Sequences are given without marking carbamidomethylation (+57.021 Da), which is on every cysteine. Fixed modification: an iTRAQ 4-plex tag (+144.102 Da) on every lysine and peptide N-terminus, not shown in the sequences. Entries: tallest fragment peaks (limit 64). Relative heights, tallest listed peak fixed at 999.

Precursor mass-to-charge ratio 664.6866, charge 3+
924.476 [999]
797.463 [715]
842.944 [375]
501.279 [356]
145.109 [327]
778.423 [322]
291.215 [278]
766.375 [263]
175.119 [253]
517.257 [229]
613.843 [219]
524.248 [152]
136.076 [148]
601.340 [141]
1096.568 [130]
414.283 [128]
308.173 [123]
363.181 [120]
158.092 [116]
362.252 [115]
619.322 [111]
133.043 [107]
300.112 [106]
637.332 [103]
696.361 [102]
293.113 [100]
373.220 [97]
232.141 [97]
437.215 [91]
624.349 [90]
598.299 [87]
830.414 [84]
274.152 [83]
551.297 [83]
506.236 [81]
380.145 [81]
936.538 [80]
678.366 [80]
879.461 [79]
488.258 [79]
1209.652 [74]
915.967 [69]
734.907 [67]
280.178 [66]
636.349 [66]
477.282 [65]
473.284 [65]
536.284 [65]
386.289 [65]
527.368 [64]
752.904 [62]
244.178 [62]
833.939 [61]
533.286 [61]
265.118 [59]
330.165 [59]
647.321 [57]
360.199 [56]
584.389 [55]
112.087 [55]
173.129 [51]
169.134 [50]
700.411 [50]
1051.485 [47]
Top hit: YESLELCRPVLQQGR
Certainty: 99%
Mods: only the fixed ones; Bonds covered: 14 of 14; Order not shown by the fragments: none
Peak assignments: 112.087 is R-NH3 immonium | 133.043 is C(cam) immonium | 136.076 is Y immonium | 145.109 is intact tag | 158.092 is y1-NH3 | 175.119 is y1 | 232.141 is y2 | 280.178 is a1 | 308.173 is b1 | 330.165 is internal-ESL | 360.199 is y3 | 437.215 is b2 | 477.282 is y8²⁺ | 488.258 is y4 | 506.236 is b3-H2O | 524.248 is b3 | 598.299 is b8²⁺ | 601.340 is y5 | 613.843 is y10²⁺ | 619.322 is b4-H2O | 637.332 is b4 | 678.366 is y11²⁺ | 696.361 is b10²⁺ | 700.411 is y6 | 734.907 is y12²⁺ | 752.904 is b11²⁺ | 766.375 is b5 | 778.423 is y13²⁺ | 797.463 is y7 | 833.939 is y14-H2O²⁺ | 842.944 is y14²⁺ | 879.461 is b6 | 936.538 is y8-NH3 | 1096.568 is y9-NH3 | 1209.652 is y10-NH3

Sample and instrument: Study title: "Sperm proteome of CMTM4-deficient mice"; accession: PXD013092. Sample organism: Mus musculus. The sample: material: sperm; itraq mix: Cmtm4 knockout and wild type. The digest was prepared with trypsin. MS used: Q Exactive.